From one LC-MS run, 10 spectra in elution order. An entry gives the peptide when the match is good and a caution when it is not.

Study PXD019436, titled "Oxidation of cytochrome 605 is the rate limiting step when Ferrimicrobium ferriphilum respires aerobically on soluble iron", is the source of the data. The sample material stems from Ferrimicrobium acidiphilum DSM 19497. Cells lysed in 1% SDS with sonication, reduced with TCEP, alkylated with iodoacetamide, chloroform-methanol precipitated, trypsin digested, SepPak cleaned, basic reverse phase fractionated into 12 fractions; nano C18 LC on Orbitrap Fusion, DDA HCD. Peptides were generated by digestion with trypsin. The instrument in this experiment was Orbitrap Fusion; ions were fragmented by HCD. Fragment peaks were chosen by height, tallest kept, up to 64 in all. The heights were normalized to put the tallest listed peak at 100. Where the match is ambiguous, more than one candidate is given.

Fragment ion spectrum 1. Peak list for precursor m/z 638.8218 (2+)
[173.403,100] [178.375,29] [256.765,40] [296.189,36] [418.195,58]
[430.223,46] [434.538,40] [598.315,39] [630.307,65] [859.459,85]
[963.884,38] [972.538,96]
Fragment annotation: y4 at 418.195; b7++ at 430.223; parent-NH3++ at 630.307; b7 at 859.459; b8 at 972.538
Candidate: IKHVM(ox)SFIGND (prob. 0.60); else another sequence or form (prob. 0.40)

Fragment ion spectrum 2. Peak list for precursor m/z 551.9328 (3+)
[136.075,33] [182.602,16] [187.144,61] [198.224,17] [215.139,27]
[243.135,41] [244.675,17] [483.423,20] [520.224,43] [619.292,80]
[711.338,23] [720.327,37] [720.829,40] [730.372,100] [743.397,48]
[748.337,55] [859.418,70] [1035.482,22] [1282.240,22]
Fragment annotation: immonium Y at 136.075; a2 at 187.144; b2 at 215.139; y4 at 520.224; y5 at 619.292; y12-H2O++ at 711.338; y12++ at 720.327; y12++ isotope at 720.829; b7 at 743.397; y6 at 748.337; b9 at 1035.482
Candidate: TLKEGVDYEVDEEK (prob. 0.90)
Backbone bonds with an ion: 5 of 13

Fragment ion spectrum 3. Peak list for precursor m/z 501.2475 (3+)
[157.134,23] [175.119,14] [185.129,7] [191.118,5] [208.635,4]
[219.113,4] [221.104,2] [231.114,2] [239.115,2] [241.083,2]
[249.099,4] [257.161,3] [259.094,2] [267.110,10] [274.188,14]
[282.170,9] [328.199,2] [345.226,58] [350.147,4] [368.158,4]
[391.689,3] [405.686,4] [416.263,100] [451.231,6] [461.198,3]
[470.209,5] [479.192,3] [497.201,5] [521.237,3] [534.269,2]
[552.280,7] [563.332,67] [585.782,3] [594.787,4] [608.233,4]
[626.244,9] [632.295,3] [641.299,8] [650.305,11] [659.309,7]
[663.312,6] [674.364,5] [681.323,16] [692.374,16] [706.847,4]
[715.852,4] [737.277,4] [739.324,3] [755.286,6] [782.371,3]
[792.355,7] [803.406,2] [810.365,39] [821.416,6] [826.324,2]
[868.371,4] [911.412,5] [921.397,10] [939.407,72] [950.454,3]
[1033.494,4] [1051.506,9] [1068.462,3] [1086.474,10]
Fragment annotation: a2 at 157.134; y1 at 175.119; b2 at 185.129; FA-CO internal at 191.118; y4++ at 208.635; FA internal at 219.113; HT-H2O internal at 221.104; HT internal at 239.115; EE-H2O internal at 241.083; EH-H2O internal at 249.099; y2-NH3 at 257.161; EE internal at 259.094; EH internal at 267.110; y2 at 274.188; y5++ at 282.170; y3-NH3 at 328.199; y3 at 345.226; EHT-H2O internal at 350.147; EHT internal at 368.158; b7++ at 405.686; y4 at 416.263; b4 at 451.231; b8-H2O++ at 461.198; b8++ at 470.209; EHTE internal at 497.201; b5-H2O at 534.269; b5 at 552.280; y5 at 563.332; y10-H2O++ at 585.782; y10++ at 594.787; y11-H2O++ at 650.305; y11++ at 659.309; b6-H2O at 663.312; y6-H2O at 674.364; b6 at 681.323; y6 at 692.374; y12-H2O++ at 706.847; y12++ at 715.852; a7 at 782.371; b7-H2O at 792.355; y7-H2O at 803.406; b7 at 810.365; y7 at 821.416; a8 at 911.412; b8-H2O at 921.397; b8 at 939.407; y8 at 950.454; y9-H2O at 1033.494; y9 at 1051.506; b9-H2O at 1068.462; b9 at 1086.474
Candidate: ALEHTEEEFAAVR (prob. 0.99)
Backbone bonds with an ion: 12 of 12

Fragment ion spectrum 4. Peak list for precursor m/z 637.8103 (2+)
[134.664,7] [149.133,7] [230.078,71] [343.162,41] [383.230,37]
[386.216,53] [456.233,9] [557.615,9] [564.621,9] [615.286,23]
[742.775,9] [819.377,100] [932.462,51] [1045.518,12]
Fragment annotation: b2 at 230.078; b3 at 343.162; y3 at 386.216; y6 at 615.286; y8 at 819.377; y9 at 932.462
Candidate: DNIIGFGGDPNR (prob. 0.90)
Backbone bonds with an ion: 5 of 11

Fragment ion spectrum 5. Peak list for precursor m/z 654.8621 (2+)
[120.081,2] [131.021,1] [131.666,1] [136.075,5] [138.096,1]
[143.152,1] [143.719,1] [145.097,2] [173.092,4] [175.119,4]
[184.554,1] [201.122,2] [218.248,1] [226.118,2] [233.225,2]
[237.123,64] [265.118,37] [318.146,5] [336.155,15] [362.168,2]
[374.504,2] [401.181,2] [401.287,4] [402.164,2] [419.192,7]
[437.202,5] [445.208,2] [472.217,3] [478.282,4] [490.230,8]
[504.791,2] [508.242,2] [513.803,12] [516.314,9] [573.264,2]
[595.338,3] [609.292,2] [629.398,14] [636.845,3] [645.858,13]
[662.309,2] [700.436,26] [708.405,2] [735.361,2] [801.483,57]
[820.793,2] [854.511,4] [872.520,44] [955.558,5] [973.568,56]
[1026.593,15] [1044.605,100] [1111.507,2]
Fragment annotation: immonium Y at 136.075; AT-CO internal at 145.097; AT internal at 173.092; y1 at 175.119; a2 at 237.123; b2 at 265.118; b3-H2O at 318.146; b3 at 336.155; y3 at 401.287; b4-H2O at 419.192; b4 at 437.202; y9-H2O++ at 478.282; b5-H2O at 490.230; b5 at 508.242; y10-H2O++ at 513.803; y4 at 516.314; y11-H2O++ at 595.338; b6 at 609.292; y5 at 629.398; parent-H2O++ at 645.858; b7-H2O at 662.309; y6 at 700.436; y7 at 801.483; y8-H2O at 854.511; y8 at 872.520; y9-H2O at 955.558; y9 at 973.568; y10-H2O at 1026.593; y10 at 1044.605
Candidate: TYATATALDLIR (prob. 0.99)
Backbone bonds with an ion: 9 of 11

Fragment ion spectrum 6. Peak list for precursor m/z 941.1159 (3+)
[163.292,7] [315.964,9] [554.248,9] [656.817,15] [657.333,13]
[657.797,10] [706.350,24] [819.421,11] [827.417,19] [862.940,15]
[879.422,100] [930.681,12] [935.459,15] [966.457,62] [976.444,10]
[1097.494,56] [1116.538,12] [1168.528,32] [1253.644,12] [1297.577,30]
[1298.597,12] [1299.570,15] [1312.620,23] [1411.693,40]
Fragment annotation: b13++ at 656.817; b14++ at 706.350; b16++ at 827.417; b17++ at 862.940; y7 at 879.422; parent-NH3+++ at 935.459; y8 at 966.457; y9 at 1097.494; y10 at 1168.528; y11 at 1297.577; b13 at 1312.620; b14 at 1411.693
Candidate: SGSFVLGPTHEEAVIEAMSPDIESYR (prob. 0.90)
Backbone bonds with an ion: 7 of 25

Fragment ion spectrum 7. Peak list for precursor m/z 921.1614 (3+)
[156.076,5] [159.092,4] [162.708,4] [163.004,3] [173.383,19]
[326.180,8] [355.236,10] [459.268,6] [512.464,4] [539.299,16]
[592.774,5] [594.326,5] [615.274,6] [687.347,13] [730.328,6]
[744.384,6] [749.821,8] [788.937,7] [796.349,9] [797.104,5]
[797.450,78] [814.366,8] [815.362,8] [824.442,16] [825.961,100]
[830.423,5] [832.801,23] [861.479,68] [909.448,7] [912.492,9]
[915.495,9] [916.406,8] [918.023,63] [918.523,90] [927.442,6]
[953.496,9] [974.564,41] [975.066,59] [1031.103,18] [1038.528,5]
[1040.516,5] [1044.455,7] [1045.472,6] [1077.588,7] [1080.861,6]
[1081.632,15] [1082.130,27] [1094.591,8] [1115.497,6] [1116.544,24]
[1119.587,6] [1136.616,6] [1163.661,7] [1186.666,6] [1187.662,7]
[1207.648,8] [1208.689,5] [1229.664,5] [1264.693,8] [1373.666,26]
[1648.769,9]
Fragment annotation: ILAG internal at 355.236; y15-NH3++ at 788.937; b7-H2O at 796.349; y15++ at 797.450; b7 at 814.366; b7 isotope at 815.362; y16++ at 825.961; y17++ at 861.479; parent-NH3+++ at 915.495; y18++ at 918.023; y18++ isotope at 918.523; b8 at 927.442; y19++ at 974.564; y19++ isotope at 975.066; y20++ at 1031.103; y21++ at 1081.632; y21++ isotope at 1082.130
Candidate: YADSYTLILAGPPSPFAIGNTRPLAR (prob. 0.90)
Backbone bonds with an ion: 7 of 25

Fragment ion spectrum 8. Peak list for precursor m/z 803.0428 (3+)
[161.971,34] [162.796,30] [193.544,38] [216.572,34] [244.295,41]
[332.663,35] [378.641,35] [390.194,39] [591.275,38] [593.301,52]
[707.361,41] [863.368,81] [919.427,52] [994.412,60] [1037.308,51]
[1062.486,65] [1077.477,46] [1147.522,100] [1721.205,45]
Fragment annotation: b11++ at 593.301; b13++ at 707.361; y8 at 863.368; y9 at 994.412; y21++ at 1147.522
Candidate: IGLGDAMREIEVEMDEGTDQAK (prob. 0.60); else another sequence or form (prob. 0.40)

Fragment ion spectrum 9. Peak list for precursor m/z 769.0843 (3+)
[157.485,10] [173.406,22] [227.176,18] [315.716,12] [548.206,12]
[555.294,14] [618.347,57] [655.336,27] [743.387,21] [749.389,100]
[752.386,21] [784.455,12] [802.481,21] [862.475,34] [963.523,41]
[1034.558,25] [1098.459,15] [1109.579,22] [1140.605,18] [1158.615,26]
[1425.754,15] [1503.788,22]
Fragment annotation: b2 at 227.176; y6 at 618.347; y15-H2O++ at 743.387; y7 at 749.389; y15++ at 752.386; b7-H2O at 784.455; b7 at 802.481; y8 at 862.475; y9 at 963.523; y10 at 1034.558; b11-H2O at 1140.605; b11 at 1158.615; b14-H2O at 1425.754; y15 at 1503.788
Candidate: ILTTIIM(ox)PDSGLATIMGVDVTK (prob. 0.90)
Backbone bonds with an ion: 8 of 21

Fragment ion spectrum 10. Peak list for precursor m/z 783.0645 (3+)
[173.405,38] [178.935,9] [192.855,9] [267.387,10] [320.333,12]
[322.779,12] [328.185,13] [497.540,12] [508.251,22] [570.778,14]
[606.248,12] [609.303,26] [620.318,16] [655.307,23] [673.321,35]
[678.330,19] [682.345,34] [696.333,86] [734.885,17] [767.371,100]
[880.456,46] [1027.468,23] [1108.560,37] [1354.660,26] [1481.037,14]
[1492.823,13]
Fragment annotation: IVD internal at 328.185; y4 at 508.251; y5 at 609.303; b6-H2O at 655.307; b6 at 673.321; y6-H2O at 678.330; PQEIVD internal at 682.345; y6 at 696.333; y7 at 767.371; y8 at 880.456; b9 at 1027.468; y10 at 1108.560; b12 at 1354.660
Candidate: EVSQQTPQEIVDLIASTFADR (prob. 0.90)
Backbone bonds with an ion: 9 of 20